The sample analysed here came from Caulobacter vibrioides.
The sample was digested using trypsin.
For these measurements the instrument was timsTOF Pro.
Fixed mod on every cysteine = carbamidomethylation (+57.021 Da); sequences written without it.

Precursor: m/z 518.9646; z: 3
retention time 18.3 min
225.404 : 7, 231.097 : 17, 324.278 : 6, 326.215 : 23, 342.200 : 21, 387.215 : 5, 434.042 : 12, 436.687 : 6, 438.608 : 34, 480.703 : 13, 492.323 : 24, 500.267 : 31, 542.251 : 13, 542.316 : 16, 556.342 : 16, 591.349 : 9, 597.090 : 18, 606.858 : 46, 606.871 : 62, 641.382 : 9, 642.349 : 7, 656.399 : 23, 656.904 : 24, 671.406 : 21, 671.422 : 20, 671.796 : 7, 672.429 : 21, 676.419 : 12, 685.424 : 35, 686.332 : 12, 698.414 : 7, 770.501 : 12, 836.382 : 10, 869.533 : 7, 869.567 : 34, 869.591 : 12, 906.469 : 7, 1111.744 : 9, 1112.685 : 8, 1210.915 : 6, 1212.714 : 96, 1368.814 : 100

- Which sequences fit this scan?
  DAGVTEIVVKPVTAR - near certain, 99%

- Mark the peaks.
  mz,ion
671.422,y6
770.501,y7
869.567,y8
556.342,y10^2+
1212.714,y11
606.871,y11^2+
656.399,y12^2+
1368.814,y13
686.332,b7
231.097,int(TE)
342.200,int(EIV)
656.904,y12^2+ iso1

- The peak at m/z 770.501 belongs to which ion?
  m/z 770.501: y7, the last 7 residues (VKPVTAR), charge 1+.